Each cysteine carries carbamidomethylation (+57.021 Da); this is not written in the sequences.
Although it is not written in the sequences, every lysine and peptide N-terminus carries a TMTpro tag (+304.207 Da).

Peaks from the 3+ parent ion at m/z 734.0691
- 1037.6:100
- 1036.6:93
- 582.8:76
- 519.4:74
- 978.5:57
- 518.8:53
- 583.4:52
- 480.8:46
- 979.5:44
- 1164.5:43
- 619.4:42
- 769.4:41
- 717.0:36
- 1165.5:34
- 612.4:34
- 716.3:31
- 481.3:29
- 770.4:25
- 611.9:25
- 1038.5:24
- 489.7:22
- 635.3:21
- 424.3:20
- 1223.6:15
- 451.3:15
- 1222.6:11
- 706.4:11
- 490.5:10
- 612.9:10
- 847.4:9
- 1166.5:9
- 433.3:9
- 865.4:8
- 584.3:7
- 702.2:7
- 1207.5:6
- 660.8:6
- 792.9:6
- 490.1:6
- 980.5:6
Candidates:
1) DSGEATLWPGLPVGEVIR (confidence 0.90)
Elemental formula: C93[13C]7H159N23[15N]2O30
Precursor error: -0.3 ppm
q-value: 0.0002
Precursor neutral mass: 2199.185 Da
Residues the ladder does not order: D1-T6, P9-L11, P12-R18
Assignments:
- b7^2, 489.7
- y10^2, 518.8
- y11^2, 611.9
- b11^2, 716.3
- y7, 769.4
- y7+i, 770.4
- b6-H2O or y16^2, 847.4
- b6, 865.4
- b7, 978.5
- b7+i, 979.5
- y10, 1036.6
- b8, 1164.5
- b8+i, 1165.5
- y11, 1222.6

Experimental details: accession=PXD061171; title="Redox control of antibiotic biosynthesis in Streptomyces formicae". The biological material was derived from Streptomyces formicae. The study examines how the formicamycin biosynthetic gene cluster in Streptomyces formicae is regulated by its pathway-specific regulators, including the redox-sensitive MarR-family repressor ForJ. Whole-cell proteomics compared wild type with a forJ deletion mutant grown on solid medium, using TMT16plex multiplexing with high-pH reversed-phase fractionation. Sample details: material: whole-cell biomass; medium: SFM agar; time: 5 days growth. The protein sample was treated with trypsin for digestion. Instrument = Orbitrap Eclipse; fragmentation = CID. Fragment m/z values are accurate only to about 0.5.